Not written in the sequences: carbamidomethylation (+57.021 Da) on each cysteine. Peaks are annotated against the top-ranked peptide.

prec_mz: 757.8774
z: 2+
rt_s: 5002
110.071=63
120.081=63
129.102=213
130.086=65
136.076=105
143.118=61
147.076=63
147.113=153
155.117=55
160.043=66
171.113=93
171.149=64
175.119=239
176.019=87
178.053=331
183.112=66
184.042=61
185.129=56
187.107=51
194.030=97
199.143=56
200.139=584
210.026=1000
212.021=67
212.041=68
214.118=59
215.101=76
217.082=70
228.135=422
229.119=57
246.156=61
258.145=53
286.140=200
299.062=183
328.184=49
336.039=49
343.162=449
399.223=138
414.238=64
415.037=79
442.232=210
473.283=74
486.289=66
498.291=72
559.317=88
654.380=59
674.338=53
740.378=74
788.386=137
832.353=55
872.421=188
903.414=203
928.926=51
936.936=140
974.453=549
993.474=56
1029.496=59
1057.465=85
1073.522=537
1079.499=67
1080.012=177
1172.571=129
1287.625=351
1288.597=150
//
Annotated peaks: internal VA-CO 143.118, internal VA 171.113, internal VV-CO 171.149, y1 175.119, internal AI 185.129, internal DV-CO 187.107, internal VV 199.143, a2 200.139, internal DV 215.101, b2 228.135, internal ID 229.119, y2 246.156, internal VAD 286.140, internal IDV 328.184, b3 343.162, a4 414.238, b4 442.232, y5 559.317, y6 674.338, y7 788.386, y8 903.414, y9 974.453, y10 1073.522, y11 1172.571, y12 1287.625
Likeliest peptide: NIDVVADNDEAIAR
Est. probability: 0.99
Modifications: none
Formula: C62H103N19O25
Calculated monoisotopic mass: 1513.7372 Da
Matched intensity: 51%
Bond coverage: 10 of 13
Measured neutral mass: 1513.740 Da
Residues the ladder does not order: N1-I2, E10-I12

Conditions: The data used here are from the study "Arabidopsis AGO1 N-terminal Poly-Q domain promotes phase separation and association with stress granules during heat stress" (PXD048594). Source organism: Arabidopsis thaliana. Sample details: material: seedlings, GFP immunoprecipitate. Digestion enzyme: trypsin. Acquisition instrument: Q Exactive Plus.